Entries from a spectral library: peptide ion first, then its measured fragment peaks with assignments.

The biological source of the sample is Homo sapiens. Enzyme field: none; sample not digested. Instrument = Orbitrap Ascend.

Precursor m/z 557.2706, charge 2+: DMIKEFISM
120.081;62 "immonium F"
123.044;7
129.102;22
132.102;9
133.032;19
133.086;21
135.068;5
136.076;49
143.082;7
150.058;58 "y1"
153.002;5
153.066;5
159.092;6
165.055;31
166.087;14
171.076;34
175.072;8
182.082;32
187.133;5
188.071;11
189.088;11
191.085;8
201.124;10 "internal-IS"
203.066;6
205.120;5
216.098;6
219.080;52 "a2"
233.165;17
237.090;100 "y2"
243.134;14
247.075;21 "b2"
250.120;7
258.145;10 "internal-KE"
277.118;9 "internal-EF"
283.144;9
295.166;12
296.850;5
329.086;6
371.230;7 "internal-IKE"
378.219;8
390.205;7 "internal-EFI"
411.157;7
426.132;9
433.209;8
436.701;7
452.643;7
473.271;6
474.171;7
490.302;7
493.226;7
518.299;35 "internal-IKEF"
521.254;7
539.224;13
595.063;8
605.331;18
617.298;19 "b5"
631.381;15
736.370;13 "y6-H2O"
754.381;25 "y6"
764.365;52 "b6"
813.349;11
849.454;22 "y7-H2O"
867.469;38 "y7"
877.451;21 "b7"
Confidence: high, 99%